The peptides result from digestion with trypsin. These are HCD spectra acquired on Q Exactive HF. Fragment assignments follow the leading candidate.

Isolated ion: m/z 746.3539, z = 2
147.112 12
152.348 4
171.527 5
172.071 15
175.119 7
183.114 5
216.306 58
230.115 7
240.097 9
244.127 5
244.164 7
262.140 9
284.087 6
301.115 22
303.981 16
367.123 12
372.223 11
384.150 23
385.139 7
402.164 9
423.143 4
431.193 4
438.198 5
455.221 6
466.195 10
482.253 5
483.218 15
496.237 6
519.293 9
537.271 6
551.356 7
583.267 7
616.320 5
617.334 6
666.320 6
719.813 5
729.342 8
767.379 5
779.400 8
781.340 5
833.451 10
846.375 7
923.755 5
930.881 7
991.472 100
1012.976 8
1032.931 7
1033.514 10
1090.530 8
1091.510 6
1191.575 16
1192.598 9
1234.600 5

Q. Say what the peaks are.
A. 147.112: y1, 172.071: b2, 244.127: y2-18, 262.140: y2, 284.087: b3-17, 301.115: b3, 384.150: b4-18, 385.139: b4-17, 402.164: b4, 483.218: b5-18, 496.237: y8^2+, 537.271: y4, 666.320: y5, 781.340: y6, 991.472: y8, 1090.530: y9, 1191.575: y10

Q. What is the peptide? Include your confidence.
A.
1) NGETVPIDEQFDK (99%)

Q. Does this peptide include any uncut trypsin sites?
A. No, none.

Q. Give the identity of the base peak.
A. m/z 991.472 is y8: the last 8 residues (PIDEQFDK), charge 1+.

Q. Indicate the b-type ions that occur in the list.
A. b2, b3 and b4.